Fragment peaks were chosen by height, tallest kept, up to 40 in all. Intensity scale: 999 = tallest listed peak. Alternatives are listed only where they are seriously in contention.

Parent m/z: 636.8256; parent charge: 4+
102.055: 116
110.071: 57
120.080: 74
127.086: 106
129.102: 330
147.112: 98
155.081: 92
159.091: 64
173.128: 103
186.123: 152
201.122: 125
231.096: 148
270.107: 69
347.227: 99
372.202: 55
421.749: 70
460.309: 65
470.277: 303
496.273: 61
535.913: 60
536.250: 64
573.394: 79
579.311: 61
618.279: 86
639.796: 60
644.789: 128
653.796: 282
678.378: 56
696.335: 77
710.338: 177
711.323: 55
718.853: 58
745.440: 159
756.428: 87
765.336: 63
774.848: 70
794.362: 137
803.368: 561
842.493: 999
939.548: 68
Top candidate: GKWESNTGHHTALEGPPGDILTVK
Probability correct: 99%
Modified residues: none
Chemical formula: C112H174N32O36
Calculated mass: 2543.2769 Da
Precursor error: -1.4 ppm
Bonds covered: 13 of 23
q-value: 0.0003
Observed mass: 2543.273 Da
Residues whose order the peaks leave open: G1-K2, E4-T7, G8-T11, E14-G15, G18-D19, T22-V23
Annotation:
* 102.055 = Imm-E
* 110.071 = Imm-H
* 127.086 = internal GP-CO
* 129.102 = y1-H2O
* 147.112 = y1
* 155.081 = internal GP
* 159.091 = Imm-W
* 173.128 = internal TV-CO
* 186.123 = b2
* 201.122 = internal TV
* 270.107 = internal PGD
* 347.227 = y3
* 372.202 = b3
* 421.749 = y8++
* 460.309 = y4
* 470.277 = y9++
* 496.273 = internal PGDIL
* 535.913 = b15+++
* 536.250 = b15+++ iso1
* 573.394 = y5
* 618.279 = b11++
* 644.789 = b12-H2O++
* 653.796 = b12++
* 710.338 = b13++
* 745.440 = y7
* 794.362 = b15-H2O++
* 803.368 = b7
* 842.493 = y8
* 939.548 = y9

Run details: Organism of origin: Actinia fragacea. The peptides result from digestion with trypsin. Data were collected on Q Exactive HF.